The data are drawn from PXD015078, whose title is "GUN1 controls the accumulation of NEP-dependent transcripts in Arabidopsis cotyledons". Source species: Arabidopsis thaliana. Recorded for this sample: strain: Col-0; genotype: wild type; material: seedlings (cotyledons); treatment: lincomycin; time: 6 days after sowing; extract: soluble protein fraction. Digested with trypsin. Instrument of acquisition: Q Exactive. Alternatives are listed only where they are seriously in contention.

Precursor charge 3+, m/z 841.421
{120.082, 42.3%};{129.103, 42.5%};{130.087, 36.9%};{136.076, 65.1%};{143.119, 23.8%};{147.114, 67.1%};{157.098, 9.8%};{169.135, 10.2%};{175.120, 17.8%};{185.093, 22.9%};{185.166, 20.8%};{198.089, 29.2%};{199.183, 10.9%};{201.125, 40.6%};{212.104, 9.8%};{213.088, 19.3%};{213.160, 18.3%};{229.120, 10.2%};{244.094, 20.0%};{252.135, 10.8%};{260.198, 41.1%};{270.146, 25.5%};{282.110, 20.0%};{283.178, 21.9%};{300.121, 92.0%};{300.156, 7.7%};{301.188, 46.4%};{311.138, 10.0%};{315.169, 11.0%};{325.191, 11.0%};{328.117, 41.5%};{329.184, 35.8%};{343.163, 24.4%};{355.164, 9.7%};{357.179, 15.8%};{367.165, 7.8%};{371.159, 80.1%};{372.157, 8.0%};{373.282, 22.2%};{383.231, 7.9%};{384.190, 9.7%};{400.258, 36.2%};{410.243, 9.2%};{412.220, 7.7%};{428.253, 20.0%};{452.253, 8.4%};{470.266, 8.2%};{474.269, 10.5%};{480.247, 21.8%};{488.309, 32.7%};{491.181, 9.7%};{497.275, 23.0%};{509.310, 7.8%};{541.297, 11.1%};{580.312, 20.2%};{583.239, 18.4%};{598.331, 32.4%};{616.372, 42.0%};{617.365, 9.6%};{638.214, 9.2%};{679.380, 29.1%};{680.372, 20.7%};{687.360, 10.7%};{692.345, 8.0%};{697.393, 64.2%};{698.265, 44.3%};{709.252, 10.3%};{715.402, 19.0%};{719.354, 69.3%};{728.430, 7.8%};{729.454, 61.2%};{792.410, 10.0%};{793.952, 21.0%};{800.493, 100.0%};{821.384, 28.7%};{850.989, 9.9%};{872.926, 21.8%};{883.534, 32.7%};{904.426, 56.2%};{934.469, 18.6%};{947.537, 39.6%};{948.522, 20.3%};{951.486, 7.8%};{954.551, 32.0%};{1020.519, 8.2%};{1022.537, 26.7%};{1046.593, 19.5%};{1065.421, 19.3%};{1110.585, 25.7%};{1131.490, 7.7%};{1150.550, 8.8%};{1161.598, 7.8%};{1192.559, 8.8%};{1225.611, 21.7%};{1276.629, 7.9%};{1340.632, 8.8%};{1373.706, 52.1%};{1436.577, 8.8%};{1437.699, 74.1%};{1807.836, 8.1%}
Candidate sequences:
1. GTGIVTSVPSDAPDDYM[Oxidation]ALQDLIK, 99%
Explained intensity: 68% | Bonds covered: 15 of 23 | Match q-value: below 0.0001 | Measured neutral mass: 2521.241 Da | Order not fixed by the main ion series: G1-I4, T6-V8, P9-A12
Ion assignments:
* 129.103 = y1-H2O
* 130.087 = y1-NH3
* 136.076 = imm(Y)
* 147.114 = y1
* 157.098 = internal PS-CO
* 185.093 = internal PS
* 185.166 = internal IV-CO
* 198.089 = b3-H2O
* 201.125 = internal VT
* 213.088 = internal PD
* 213.160 = internal IV
* 229.120 = internal DL
* 244.094 = internal QD
* 260.198 = y2
* 282.110 = internal PSD-H2O
* 300.121 = internal PSD
* 301.188 = a4
* 328.117 = internal PDD
* 329.184 = b4
* 357.179 = internal LQD
* 371.159 = internal PSDA
* 373.282 = y3
* 400.258 = a5
* 410.243 = b5-H2O
* 428.253 = b5
* 470.266 = internal LQDL
* 474.269 = y8++
* 488.309 = y4
* 491.181 = internal PDDY
* 583.239 = internal PSDAPD
* 598.331 = b7-H2O
* 616.372 = y5
* 638.214 = internal PDDYM[Oxidation]
* 697.393 = b8-H2O
* 709.252 = internal PDDYM[Oxidation]A
* 715.402 = b8
* 719.354 = y12++
* 729.454 = y6
* 800.493 = y7
* 883.534 = y8-CH4SO
* 904.426 = y16++
* 947.537 = y8
* 1046.593 = y9-CH4SO
* 1110.585 = y9
* 1225.611 = y10
* 1340.632 = y11
* 1373.706 = y12-CH4SO
* 1437.699 = y12
* 1807.836 = y16